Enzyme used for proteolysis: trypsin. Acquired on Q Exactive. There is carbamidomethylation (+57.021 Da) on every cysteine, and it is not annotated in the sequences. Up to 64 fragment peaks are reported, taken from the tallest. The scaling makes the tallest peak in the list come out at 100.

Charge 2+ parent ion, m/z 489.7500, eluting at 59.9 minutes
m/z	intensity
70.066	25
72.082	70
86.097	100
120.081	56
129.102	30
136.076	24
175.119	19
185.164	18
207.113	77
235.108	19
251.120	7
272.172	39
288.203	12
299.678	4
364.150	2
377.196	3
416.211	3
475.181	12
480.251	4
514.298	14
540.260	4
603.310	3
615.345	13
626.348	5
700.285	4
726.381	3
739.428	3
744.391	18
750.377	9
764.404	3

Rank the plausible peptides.
SFETPEIR (firm, 99%)

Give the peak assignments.
86.097,imm. L/I
207.113,a2
120.081,imm. F
70.066,imm. P
235.108,b2
175.119,y1
744.391,y6
514.298,y4
615.345,y5
288.203,y2
726.381,y6-H2O
364.150,b3

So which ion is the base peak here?
m/z 86.097, ion imm. L/I, the immonium ion of leucine or isoleucine.

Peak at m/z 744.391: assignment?
The peak at m/z 744.391 is the ion y6, which here means the last 6 residues (ETPEIR), charge 1+.